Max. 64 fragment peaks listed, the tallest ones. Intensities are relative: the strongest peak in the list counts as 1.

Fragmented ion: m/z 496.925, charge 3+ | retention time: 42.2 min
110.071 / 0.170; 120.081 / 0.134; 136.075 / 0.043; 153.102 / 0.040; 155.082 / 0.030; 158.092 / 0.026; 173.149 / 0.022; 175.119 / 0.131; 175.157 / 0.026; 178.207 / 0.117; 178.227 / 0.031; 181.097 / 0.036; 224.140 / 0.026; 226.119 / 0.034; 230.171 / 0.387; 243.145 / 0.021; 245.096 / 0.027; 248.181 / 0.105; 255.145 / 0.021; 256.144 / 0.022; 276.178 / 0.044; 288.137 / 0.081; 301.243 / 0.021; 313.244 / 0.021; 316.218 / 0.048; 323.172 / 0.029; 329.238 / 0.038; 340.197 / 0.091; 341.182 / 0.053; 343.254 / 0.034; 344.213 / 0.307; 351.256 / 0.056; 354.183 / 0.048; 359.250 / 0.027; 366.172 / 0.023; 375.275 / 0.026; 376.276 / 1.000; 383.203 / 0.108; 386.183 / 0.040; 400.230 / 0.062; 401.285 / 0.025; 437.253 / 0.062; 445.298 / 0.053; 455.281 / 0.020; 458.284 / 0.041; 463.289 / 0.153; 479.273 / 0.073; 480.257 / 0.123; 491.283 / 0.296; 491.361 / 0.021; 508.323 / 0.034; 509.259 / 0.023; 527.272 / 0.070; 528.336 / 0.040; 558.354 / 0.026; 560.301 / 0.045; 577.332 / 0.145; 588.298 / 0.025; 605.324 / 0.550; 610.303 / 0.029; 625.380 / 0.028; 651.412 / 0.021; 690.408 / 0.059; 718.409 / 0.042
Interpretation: (+229.16)-NFNLPM(+15.99)C(+47.98)K(+229.16) - 85% or something unlisted - 15%
Modified residues: a TMT 6/10/11-plex tag on the N-terminus, oxidation on M6, trioxidation on C7 and a TMT 6/10/11-plex tag on K8
Formula: C58[13C]8H107N13[15N]2O19S2
Cleavages seen: 6 of 7
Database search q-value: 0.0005
Protein match: Succinyl-CoA:3-ketoacid coenzyme A transferase 1, mitochondrial (Oxct1, Q9D0K2)
Location: 229-236
Protein's organism: Mus musculus
Observed mass: 1487.753 Da
Order not shown by the fragments: P5-M6
Peak labels:
- immonium F, 120.081
- cleaved tag, 230.171
- internal PM(+15.99), 245.096
- a1, 316.218
- b1, 344.213
- y4-CH4SO++, 354.183
- y1-NH3, 359.250
- y1, 376.276
- y4++, 386.183
- a2, 463.289
- b2, 491.283
- y2-H2O, 509.259
- y2, 527.272
- a3, 577.332
- b3-NH3, 588.298
- b3, 605.324
- b4, 718.409

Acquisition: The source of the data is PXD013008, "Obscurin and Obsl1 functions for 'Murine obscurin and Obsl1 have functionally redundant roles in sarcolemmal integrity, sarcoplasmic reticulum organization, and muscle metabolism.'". The sample comes from Mus musculus. Sample details: run type: fraction series; material: soleus muscle. The peptides result from digestion with trypsin. How were the spectra acquired? On LTQ Orbitrap Elite, using HCD.